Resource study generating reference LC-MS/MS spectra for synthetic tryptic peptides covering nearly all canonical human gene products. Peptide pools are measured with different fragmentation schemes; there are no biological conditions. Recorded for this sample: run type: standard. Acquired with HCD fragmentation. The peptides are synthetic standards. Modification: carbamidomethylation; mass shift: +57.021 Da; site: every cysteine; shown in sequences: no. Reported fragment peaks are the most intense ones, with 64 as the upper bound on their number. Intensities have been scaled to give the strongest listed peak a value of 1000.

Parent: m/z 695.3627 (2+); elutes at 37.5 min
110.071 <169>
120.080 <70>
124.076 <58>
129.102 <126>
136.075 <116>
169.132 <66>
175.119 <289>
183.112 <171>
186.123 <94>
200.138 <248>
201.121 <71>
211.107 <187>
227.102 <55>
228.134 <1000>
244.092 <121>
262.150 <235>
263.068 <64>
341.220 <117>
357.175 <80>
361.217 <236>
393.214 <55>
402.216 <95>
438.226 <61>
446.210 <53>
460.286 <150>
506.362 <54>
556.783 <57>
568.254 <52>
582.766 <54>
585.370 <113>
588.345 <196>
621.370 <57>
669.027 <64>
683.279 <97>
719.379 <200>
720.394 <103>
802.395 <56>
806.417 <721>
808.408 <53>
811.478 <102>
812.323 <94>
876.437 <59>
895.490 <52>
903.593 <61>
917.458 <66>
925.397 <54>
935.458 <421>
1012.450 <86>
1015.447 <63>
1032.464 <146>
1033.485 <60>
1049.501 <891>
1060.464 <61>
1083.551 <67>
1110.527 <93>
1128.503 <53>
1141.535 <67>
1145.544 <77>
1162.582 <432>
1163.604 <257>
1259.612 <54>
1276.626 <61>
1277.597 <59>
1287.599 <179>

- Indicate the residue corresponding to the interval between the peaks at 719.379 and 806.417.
  The gap amounts to 87.038; the matching residue is serine (S) at residue mass 87.032.

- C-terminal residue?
  Arginine (R)

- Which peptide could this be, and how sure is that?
  1. INLNESMQVVSR (0.99)

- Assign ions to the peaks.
  b2 (228.134), y9 (1049.501), y7 (806.417), y10 (1162.582), y8 (935.458), y1 (175.119), a2 (200.138), y3 (361.217), y2 (262.150), y6 (719.379), y5 (588.345), b2-NH3 (211.107), y4 (460.286), y9-NH3 (1032.464), int. NE (244.092), b3 (341.220), int. LNE (357.175), y11 (1276.626)

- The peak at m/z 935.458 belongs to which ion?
  At m/z 935.458: y8, corresponding to the last 8 residues (ESMQVVSR), charge 1+.